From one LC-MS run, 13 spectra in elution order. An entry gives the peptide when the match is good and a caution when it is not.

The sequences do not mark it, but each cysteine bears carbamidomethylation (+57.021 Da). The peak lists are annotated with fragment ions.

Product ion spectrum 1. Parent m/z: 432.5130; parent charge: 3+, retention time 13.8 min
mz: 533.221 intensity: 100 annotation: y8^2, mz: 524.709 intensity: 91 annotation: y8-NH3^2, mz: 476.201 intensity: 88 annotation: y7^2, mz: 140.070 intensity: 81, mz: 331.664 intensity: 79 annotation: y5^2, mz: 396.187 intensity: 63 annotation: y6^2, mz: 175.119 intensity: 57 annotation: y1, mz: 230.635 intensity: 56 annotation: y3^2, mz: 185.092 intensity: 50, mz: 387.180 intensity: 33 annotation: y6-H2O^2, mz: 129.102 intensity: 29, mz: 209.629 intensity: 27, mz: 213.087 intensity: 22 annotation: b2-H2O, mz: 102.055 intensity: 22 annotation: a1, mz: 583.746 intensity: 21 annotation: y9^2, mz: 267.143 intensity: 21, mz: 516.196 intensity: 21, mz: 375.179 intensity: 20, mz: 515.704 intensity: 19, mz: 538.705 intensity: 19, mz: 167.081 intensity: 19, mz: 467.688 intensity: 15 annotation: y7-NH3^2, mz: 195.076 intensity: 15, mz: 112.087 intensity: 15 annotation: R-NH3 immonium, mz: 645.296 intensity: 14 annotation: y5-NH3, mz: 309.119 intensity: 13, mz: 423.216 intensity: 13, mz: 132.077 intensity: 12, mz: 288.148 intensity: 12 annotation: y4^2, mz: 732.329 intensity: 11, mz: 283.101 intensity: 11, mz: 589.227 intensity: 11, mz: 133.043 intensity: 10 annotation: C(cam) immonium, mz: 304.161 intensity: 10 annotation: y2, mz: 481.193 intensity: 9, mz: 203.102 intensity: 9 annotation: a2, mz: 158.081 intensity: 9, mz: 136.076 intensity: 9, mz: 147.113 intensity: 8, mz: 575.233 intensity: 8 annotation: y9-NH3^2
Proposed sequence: ETNCESDRER (prob. 0.99)
Intensity explained: 63%
Backbone bonds with an ion: 9 of 9

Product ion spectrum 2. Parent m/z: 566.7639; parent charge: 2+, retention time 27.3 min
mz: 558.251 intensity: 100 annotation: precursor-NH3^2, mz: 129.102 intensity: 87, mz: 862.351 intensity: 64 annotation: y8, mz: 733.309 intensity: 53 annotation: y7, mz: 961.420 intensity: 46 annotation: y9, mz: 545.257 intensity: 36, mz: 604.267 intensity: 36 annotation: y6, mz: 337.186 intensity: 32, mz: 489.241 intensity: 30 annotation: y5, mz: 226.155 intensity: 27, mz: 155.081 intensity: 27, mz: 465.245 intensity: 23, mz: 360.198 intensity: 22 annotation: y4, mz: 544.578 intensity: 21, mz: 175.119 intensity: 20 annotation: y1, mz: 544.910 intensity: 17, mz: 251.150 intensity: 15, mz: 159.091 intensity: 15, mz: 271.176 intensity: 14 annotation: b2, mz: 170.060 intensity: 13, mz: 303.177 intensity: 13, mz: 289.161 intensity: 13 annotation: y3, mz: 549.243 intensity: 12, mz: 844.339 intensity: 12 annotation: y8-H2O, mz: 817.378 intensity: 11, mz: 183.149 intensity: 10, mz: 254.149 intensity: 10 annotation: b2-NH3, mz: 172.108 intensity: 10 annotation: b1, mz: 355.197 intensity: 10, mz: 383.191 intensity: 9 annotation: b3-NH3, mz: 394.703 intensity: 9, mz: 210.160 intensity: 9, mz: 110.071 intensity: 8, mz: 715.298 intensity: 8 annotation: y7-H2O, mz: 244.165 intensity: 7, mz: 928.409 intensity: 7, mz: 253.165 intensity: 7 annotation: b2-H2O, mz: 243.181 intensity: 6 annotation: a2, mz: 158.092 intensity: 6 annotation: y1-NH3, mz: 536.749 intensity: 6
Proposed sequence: (+43.01)-KVEEDEAGGR (prob. 0.99)
Intensity explained: 53%
Backbone bonds with an ion: 8 of 9

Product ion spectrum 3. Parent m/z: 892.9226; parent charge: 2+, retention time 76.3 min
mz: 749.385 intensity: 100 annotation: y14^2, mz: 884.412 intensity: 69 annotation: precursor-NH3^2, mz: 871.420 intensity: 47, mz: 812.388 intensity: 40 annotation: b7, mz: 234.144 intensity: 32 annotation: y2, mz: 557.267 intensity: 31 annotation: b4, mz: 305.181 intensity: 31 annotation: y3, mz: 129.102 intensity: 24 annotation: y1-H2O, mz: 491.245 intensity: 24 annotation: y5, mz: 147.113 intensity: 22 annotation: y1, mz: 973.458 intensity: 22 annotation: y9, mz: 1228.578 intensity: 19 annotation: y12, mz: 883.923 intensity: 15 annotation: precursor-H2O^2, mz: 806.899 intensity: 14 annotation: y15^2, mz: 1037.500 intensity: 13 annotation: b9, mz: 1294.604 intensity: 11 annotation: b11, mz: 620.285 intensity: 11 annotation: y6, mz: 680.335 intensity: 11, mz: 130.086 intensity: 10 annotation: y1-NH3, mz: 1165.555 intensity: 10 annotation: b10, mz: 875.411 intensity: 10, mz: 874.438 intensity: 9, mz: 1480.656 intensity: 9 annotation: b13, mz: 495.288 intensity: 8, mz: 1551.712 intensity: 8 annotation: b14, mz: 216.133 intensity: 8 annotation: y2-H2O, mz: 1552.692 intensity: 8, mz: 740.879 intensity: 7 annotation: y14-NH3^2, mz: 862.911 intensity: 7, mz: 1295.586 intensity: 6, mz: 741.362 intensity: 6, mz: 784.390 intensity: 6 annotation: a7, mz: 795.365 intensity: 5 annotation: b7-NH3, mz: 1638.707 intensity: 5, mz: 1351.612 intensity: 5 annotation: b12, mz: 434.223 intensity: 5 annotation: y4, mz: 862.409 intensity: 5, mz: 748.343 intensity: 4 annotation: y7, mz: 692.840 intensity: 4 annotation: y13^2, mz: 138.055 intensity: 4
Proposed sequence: (+43.01)-EDLRPSAPQQEGEASK (prob. 0.99)
Intensity explained: 82%
Backbone bonds with an ion: 12 of 15

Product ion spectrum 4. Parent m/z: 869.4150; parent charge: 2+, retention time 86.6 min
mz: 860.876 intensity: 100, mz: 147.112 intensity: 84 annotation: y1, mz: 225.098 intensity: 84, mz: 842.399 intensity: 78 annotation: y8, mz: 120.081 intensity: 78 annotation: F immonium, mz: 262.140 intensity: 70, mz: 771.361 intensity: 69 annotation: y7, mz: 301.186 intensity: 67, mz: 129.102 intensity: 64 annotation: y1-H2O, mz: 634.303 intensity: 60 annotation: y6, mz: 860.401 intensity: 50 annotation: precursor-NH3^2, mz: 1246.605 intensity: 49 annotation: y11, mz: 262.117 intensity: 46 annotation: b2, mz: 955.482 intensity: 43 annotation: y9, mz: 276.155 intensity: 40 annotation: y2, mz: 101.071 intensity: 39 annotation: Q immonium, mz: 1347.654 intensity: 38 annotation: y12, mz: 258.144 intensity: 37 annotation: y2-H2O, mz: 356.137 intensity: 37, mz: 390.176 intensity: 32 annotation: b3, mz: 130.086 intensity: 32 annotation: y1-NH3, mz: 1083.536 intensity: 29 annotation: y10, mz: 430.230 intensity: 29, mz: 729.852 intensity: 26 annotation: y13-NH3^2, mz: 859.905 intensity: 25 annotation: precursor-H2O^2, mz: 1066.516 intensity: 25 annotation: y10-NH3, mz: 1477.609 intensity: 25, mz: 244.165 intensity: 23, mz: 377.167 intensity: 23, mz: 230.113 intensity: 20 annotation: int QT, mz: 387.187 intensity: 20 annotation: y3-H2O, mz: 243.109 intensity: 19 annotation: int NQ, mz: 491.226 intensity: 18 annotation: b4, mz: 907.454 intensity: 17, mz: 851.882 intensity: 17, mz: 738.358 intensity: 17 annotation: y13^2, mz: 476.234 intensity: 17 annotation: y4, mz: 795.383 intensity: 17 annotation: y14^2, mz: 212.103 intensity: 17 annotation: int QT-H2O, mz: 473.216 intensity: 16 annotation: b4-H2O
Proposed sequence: FNQTYQLAHGTAEEK isolated at M+1 (prob. 0.90)
Intensity explained: 69%
Backbone bonds with an ion: 12 of 14

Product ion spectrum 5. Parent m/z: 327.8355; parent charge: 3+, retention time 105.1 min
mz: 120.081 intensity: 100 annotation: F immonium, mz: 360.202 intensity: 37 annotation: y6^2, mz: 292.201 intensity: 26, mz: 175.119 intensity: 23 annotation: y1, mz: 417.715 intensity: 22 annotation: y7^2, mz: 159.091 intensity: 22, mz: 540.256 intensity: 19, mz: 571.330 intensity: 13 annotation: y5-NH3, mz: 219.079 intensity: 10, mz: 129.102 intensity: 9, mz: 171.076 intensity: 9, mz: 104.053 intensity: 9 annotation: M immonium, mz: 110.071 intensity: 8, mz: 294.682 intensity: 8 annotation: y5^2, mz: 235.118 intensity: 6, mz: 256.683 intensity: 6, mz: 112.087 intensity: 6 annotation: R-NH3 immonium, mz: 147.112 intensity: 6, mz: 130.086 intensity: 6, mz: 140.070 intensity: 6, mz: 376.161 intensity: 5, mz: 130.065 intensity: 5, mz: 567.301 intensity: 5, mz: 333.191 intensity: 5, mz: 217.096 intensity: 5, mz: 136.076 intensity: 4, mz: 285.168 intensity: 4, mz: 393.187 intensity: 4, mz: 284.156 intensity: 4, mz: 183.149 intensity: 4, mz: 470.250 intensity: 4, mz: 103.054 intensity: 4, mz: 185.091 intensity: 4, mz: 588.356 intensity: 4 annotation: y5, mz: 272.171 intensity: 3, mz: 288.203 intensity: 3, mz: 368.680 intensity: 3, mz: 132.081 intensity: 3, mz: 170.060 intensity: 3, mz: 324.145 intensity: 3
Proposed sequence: FDMGSLRR (prob. 0.98)
Intensity explained: 51%
Backbone bonds with an ion: 4 of 7

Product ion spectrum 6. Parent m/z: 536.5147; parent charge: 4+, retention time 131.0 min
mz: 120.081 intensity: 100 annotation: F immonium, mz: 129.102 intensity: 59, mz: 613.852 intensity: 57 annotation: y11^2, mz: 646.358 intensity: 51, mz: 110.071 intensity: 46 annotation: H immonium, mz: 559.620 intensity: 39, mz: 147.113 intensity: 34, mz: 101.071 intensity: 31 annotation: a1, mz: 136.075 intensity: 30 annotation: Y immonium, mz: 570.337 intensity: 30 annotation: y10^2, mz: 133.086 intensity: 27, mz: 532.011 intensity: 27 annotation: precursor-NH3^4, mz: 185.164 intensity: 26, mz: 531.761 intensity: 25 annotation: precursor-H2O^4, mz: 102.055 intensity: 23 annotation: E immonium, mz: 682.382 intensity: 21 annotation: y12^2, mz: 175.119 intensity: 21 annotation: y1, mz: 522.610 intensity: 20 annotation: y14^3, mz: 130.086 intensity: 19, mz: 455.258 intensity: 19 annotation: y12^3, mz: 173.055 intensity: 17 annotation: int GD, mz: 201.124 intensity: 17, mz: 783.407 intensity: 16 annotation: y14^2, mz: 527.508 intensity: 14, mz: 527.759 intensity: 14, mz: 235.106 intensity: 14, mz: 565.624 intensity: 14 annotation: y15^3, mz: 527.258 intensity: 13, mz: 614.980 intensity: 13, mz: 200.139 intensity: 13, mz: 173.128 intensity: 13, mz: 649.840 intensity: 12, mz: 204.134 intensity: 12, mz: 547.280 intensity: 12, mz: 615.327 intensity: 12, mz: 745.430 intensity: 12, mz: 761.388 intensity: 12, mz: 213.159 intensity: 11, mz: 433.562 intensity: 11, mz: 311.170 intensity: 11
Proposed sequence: QGDFESDHSGYVRPVPVPR isolated at M+1 (prob. 0.90)
Intensity explained: 51%
Backbone bonds with an ion: 6 of 18

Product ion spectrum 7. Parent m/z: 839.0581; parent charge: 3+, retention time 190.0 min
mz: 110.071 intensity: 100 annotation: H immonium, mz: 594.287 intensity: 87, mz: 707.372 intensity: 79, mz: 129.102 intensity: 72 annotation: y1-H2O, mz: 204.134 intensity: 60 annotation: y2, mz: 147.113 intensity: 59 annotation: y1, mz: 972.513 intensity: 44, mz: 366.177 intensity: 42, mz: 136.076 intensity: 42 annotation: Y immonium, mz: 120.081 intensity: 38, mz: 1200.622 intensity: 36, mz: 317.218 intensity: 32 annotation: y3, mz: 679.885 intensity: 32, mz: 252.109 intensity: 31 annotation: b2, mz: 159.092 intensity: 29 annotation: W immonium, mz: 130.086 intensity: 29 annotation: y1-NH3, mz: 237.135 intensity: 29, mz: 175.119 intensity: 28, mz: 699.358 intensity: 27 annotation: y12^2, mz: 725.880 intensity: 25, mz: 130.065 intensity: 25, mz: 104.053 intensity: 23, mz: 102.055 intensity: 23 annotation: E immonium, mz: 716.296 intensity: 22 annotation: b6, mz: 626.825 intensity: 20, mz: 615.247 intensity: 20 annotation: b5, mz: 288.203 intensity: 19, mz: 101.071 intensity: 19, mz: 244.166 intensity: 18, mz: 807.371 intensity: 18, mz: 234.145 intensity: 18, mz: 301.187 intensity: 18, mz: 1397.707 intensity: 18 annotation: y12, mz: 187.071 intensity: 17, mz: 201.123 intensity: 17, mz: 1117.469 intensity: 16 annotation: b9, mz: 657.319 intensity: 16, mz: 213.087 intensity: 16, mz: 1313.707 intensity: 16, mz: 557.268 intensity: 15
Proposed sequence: HNEAYTWTNPTCCVHNVIIGK isolated at M+1 (prob. 0.90)
Intensity explained: 45%
Backbone bonds with an ion: 7 of 20

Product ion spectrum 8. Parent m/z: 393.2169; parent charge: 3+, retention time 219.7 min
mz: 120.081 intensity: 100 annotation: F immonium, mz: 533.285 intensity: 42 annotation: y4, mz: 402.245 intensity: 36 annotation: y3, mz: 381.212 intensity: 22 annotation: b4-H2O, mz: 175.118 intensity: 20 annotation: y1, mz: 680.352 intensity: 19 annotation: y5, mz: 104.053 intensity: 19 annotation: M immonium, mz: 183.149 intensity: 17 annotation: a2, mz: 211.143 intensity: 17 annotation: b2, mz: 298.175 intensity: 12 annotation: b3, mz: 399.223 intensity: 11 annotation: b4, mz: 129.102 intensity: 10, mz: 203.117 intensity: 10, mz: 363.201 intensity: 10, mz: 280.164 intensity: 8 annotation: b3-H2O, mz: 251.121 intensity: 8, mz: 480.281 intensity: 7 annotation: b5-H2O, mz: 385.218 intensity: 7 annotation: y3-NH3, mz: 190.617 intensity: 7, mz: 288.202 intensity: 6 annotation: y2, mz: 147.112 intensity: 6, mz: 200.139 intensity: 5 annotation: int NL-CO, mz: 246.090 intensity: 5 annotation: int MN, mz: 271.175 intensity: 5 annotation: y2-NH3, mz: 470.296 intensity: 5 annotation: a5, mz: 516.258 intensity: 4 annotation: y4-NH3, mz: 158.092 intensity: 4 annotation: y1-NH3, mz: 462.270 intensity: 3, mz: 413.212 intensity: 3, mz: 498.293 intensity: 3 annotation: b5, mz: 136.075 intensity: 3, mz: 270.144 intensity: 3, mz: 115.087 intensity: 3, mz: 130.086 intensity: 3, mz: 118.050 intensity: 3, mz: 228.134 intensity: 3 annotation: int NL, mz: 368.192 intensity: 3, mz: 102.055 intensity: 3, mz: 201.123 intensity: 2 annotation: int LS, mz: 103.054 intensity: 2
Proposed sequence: PLSTVFMNLR (prob. 0.99)
Intensity explained: 83%
Backbone bonds with an ion: 8 of 9

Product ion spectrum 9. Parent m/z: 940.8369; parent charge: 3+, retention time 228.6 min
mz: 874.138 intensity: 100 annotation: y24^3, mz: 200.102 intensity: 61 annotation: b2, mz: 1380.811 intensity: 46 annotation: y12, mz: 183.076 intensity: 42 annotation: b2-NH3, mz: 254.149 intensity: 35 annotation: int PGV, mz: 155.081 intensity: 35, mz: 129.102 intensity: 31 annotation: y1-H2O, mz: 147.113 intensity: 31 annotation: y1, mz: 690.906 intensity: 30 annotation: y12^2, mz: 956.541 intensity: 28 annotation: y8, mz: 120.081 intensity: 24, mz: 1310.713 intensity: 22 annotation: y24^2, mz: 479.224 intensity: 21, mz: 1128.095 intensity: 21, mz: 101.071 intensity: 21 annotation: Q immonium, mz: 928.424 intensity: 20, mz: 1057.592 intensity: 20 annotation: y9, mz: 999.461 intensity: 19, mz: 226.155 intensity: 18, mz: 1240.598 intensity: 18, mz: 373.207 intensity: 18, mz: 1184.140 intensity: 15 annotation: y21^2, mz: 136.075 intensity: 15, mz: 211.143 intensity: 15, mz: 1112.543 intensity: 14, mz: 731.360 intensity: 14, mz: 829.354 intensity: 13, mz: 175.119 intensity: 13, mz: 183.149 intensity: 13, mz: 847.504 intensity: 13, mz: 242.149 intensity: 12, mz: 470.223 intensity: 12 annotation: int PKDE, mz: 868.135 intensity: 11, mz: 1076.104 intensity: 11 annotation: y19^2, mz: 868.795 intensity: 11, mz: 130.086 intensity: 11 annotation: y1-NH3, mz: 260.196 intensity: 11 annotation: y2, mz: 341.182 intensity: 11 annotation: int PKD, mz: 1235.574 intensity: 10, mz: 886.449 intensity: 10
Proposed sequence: AQPGVSETEEVALQPLLTPKDEVQLK isolated at M+1 (prob. 0.90)
Intensity explained: 60%
Backbone bonds with an ion: 8 of 25

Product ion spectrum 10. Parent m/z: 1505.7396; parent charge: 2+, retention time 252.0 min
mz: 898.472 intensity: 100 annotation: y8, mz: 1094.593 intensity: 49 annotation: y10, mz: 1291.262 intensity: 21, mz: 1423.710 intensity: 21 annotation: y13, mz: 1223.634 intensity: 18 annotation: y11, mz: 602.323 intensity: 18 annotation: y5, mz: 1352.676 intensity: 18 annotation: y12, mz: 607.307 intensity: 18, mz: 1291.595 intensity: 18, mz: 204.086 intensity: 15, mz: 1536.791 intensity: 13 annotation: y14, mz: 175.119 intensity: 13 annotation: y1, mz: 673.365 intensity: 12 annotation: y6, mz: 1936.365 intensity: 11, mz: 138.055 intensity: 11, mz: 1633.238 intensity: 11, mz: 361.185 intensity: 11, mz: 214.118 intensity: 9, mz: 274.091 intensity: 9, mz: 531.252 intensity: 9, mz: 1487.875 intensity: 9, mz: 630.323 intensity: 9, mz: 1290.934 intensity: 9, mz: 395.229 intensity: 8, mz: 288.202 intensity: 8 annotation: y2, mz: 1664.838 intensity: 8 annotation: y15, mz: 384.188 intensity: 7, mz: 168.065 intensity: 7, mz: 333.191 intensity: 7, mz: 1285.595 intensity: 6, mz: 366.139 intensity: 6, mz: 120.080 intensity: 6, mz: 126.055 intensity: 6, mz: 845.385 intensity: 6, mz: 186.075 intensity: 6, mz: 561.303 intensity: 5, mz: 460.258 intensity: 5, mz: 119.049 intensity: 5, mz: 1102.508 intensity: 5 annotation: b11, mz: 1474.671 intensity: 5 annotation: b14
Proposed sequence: LLGSDGSPLM(+15.99)DMLQLAEEPVPQAGQELR (prob. 0.80) / LLGSDGSPLMDM(+15.99)LQLAEEPVPQAGQELR (prob. 0.05)
Localization is not certain.

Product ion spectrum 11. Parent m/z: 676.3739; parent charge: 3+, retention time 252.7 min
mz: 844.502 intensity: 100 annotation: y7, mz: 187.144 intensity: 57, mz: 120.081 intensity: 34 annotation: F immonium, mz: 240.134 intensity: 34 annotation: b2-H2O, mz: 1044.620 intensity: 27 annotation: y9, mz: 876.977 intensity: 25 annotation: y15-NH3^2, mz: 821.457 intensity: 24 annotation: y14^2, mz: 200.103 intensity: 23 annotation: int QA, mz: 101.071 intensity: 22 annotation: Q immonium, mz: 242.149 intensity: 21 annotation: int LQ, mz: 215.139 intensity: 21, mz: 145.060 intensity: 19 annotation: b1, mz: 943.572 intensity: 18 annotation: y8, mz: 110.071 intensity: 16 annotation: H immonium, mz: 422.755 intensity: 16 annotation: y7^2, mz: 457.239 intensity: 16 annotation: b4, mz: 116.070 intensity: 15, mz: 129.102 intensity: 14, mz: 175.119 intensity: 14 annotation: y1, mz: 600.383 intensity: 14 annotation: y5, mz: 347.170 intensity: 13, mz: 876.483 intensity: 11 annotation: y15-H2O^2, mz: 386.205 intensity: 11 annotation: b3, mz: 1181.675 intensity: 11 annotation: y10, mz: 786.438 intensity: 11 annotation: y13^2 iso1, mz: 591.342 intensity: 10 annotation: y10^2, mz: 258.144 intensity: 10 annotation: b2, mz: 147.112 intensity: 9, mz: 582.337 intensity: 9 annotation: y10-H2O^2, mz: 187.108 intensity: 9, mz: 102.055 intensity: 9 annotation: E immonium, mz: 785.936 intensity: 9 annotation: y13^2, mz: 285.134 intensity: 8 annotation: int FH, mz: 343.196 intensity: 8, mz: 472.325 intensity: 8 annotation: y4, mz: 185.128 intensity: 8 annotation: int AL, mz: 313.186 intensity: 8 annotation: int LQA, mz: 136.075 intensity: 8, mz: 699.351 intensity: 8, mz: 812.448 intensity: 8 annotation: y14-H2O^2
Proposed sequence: (+43.01)-TLQALEFHTVPFQLLAR (prob. 0.99)
Intensity explained: 77%
Backbone bonds with an ion: 11 of 16

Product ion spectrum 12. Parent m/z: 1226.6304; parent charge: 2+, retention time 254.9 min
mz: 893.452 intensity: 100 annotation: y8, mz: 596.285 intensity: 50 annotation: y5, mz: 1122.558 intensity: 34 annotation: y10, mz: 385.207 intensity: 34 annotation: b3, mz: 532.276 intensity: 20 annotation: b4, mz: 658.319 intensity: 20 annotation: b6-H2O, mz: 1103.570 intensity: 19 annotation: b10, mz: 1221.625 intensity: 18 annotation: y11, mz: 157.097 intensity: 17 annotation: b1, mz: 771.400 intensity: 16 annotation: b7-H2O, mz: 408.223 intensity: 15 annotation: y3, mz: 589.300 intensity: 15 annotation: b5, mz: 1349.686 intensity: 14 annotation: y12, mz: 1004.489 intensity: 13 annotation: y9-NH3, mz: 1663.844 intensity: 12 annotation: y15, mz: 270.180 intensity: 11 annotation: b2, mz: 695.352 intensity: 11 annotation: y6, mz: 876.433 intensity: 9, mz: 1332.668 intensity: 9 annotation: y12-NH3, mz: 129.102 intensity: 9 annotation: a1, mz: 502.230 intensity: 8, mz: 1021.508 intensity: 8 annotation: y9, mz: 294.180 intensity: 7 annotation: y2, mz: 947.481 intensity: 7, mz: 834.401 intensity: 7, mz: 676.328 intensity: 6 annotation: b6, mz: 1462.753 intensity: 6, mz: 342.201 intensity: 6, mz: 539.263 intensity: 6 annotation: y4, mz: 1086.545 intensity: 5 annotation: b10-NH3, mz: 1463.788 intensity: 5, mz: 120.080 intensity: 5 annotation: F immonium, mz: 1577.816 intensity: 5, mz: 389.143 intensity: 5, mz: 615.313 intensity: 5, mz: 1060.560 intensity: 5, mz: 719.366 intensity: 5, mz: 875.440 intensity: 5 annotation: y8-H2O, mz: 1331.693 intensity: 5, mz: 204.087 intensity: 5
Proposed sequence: (+43.01)-LLDFGSLSNLQVTQPTVGMNFK (prob. 0.99)
Intensity explained: 85%
Backbone bonds with an ion: 17 of 21

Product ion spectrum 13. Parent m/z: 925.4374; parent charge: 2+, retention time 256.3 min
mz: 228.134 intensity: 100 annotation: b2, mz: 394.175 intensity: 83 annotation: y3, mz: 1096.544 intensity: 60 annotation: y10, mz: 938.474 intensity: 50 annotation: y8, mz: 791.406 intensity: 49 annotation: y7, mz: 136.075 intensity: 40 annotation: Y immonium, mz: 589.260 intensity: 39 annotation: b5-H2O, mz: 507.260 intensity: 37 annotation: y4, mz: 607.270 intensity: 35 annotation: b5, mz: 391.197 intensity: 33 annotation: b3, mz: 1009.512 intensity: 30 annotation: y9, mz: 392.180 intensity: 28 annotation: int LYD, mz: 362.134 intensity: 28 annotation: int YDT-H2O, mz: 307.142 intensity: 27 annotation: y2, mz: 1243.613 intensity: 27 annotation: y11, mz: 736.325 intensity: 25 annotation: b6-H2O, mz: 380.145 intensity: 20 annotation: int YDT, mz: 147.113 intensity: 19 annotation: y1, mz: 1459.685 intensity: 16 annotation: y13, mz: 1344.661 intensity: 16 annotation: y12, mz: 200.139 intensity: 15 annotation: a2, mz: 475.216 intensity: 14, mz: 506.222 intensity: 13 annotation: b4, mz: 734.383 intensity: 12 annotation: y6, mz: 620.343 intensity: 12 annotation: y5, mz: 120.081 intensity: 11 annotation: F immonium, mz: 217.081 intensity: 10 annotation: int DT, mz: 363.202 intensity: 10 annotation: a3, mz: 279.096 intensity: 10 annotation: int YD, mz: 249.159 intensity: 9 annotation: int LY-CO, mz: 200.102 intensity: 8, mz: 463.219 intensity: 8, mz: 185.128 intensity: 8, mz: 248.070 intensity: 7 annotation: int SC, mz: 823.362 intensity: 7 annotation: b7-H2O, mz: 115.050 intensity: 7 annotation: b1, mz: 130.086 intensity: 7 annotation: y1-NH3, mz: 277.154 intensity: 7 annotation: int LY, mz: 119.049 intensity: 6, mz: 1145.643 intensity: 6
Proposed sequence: (+43.01)-ALYDTFSAFGNILSCK (prob. 0.99)
Intensity explained: 95%
Backbone bonds with an ion: 15 of 15

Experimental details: This one is from Homo sapiens. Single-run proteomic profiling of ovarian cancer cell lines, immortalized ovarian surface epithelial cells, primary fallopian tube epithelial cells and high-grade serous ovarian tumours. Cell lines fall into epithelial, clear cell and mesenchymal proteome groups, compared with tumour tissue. The enzyme used for digestion was trypsin. Peptide fragmentation: HCD.